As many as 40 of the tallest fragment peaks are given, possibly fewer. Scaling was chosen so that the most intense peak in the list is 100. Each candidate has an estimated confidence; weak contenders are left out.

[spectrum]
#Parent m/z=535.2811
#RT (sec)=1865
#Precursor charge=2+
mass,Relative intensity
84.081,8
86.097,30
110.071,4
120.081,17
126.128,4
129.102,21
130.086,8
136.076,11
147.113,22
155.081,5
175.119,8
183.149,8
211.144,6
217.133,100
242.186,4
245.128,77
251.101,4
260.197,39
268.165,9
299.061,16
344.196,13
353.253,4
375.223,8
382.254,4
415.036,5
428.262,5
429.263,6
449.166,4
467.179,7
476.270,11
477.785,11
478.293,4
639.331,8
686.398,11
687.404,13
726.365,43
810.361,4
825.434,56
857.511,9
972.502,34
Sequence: PFVSYTDLK (99%)
Molecular formula: C51H76N10O15 | Calculated mass: 1068.5492 Da | Mass error: -1.4 ppm | Intensity explained: 79% | From protein: Asparagine synthetase [glutamine-hydrolyzing] (NEZAVI_LOCUS5602, A0A9P0EAP7) | Organism: Nezara viridula | Neutral mass: 1068.548 Da | Residues whose order the peaks leave open: none
Fragment matches: 84.081: immonium K-NH3; 86.097: immonium L/I; 120.081: immonium F; 129.102: y1-H2O+; 130.086: y1-NH3+; 136.076: immonium Y; 147.113: y1+; 217.133: a2+; 242.186: y2-H2O+; 245.128: b2+; 251.101: int. SY; 260.197: y2+; 344.196: b3+; 375.223: y3+; 467.179: int. SYTD; 476.270: y4+; 639.331: y5+; 726.365: y6+; 810.361: b7+; 825.434: y7+; 972.502: y8+

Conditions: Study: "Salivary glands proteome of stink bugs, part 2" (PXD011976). The sample comes from Nezara viridula. Conditions of this sample: material: salivary glands; sex and stage: mature female; extract: soluble protein extract, trypsin digest. enzyme=trypsin. Run on Q Exactive Plus.